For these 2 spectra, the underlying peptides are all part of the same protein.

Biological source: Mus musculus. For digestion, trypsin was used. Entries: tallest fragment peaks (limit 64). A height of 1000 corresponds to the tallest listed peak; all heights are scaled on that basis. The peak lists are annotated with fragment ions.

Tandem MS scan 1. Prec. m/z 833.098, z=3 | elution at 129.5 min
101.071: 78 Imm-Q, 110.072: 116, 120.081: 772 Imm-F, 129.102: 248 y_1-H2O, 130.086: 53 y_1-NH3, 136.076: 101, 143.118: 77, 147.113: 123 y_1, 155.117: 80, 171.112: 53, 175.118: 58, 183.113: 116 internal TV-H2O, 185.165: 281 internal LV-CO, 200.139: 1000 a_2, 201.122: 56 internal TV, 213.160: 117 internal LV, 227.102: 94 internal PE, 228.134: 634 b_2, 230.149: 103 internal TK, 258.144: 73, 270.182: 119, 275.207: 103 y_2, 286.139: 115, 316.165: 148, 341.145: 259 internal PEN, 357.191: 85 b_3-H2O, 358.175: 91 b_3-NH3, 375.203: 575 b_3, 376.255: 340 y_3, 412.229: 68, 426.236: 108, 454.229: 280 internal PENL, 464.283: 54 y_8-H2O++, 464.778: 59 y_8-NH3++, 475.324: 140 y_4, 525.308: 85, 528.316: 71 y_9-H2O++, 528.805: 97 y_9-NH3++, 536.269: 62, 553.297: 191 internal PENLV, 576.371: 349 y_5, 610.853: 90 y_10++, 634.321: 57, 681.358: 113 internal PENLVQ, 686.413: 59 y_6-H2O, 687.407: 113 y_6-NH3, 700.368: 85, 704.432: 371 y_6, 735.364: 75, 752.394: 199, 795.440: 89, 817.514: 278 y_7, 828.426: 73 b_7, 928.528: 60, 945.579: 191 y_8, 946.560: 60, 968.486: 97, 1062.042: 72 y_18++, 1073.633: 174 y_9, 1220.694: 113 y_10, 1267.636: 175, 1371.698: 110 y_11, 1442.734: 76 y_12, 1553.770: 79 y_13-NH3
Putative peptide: NLFPENLVQAC[+47.9847]FQQIQTVTKK - 90%

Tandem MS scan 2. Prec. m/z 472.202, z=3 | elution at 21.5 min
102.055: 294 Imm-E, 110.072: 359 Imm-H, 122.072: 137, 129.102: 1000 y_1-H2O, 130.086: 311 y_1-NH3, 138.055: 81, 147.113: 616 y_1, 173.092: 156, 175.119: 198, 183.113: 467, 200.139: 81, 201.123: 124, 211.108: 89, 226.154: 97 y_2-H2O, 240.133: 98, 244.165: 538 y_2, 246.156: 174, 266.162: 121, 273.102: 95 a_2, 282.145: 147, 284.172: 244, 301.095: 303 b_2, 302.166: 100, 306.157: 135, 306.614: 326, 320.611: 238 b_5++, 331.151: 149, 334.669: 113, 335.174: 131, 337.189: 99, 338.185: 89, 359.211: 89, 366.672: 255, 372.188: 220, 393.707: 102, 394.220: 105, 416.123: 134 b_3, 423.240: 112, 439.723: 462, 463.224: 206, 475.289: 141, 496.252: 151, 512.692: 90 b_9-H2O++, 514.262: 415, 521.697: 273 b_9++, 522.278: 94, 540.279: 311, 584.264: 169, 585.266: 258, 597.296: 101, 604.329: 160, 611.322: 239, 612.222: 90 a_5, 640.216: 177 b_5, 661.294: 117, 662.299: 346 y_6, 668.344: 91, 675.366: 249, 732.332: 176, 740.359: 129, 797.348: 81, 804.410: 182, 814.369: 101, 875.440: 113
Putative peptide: M[+15.9949]H[+15.9949]DSHLSSDEPK - 90%

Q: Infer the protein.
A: Excitatory amino acid transporter 2 (Slc1a2, P43006).

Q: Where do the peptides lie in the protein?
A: MHDSHLSSDEPK (18-29), NLFPENLVQACFQQIQTVTKK (174-194).

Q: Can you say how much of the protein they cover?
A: Coverage: 33 of 572 residues, 6%.